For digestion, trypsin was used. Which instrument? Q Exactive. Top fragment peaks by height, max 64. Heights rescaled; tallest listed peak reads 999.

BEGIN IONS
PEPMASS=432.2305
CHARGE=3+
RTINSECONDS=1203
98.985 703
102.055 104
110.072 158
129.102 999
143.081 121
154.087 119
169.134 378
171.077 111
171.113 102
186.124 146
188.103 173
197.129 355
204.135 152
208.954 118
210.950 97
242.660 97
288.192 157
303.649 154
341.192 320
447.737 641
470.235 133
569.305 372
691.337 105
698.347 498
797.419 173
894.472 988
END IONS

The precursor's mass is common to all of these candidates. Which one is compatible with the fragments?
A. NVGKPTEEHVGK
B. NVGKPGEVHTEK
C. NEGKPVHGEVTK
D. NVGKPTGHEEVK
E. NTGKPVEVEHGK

E (NTGKPVEVEHGK). Series b and y, matched ions: 3 for A, 0 for B, 0 for C, 1 for D and 8 for E.

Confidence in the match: 0.99
Ions assigned:
102.055: imm(E)
110.072: imm(H)
129.102: y1-18
169.134: int(PV-28)
186.124: y2-18
188.103: a2
197.129: int(PV)
204.135: y2
341.192: y3
447.737: y8(2+)
470.235: y4
569.305: y5
691.337: int(PVEVEH)
698.347: y6
797.419: y7
894.472: y8